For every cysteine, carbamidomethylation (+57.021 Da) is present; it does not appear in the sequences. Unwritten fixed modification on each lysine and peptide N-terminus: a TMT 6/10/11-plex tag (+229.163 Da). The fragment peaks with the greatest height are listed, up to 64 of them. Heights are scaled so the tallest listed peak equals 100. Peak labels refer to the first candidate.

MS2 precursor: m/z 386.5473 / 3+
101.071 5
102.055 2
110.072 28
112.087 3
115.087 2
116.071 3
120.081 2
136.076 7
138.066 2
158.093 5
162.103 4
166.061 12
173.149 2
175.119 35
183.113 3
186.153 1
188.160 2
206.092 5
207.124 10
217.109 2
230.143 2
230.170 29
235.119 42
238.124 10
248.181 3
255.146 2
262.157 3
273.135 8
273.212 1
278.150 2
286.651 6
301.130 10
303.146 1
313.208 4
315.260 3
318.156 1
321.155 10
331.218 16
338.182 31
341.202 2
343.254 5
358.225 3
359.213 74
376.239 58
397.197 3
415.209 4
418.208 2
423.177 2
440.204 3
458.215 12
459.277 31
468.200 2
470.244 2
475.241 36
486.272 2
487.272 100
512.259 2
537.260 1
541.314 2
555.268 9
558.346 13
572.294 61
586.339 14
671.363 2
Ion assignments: 175.12 -> y1 +R | 338.18 -> y2 +Y | 475.24 -> y3 +H | 238.12 -> y3++ | 572.29 -> y4 +P | 286.65 -> y4++ | 671.36 -> y5 +V | 359.21 -> b1 +E | 487.27 -> b2 +Q | 586.34 -> b3 +V | 158.09 -> y1-NH3 | 321.16 -> y2-NH3 | 458.22 -> y3-NH3 | 555.27 -> y4-NH3 | 470.24 -> b2-NH3 | 331.22 -> a1 | 459.28 -> a2 | 558.35 -> a3 | 207.12 -> PH-CO internal | 235.12 -> PH internal | 273.14 -> HY-CO internal | 301.13 -> HY internal | 101.07 -> imm Q | 102.06 -> imm E | 110.07 -> imm H | 112.09 -> imm R-NH3 | 136.08 -> imm Y | 230.17 -> intact tag
Peptide candidates:
1) EQVPHYR (99%)
PTMs: only the fixed ones; Formula: C49[13C]4H81N14[15N]O14; Theoretical neutral mass: 1156.6192 Da; Intensity explained: 80%; Backbone bonds with an ion: 6 of 6; Protein: Casein kinase II subunit beta (CSNK2B, P67870); Protein positions: 41-47; Taxon: Homo sapiens; Observed mass: 1156.620 Da; Specificity: one end was not made by the enzyme

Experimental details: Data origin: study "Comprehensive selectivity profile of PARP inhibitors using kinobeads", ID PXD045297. The sample analysed here came from Homo sapiens. Sample conditions: material: lysate mix of HEK293, K-562, HepG2 cells and placenta; method: kinobeads pull-down, TMT labelled. Cleavage enzyme: trypsin.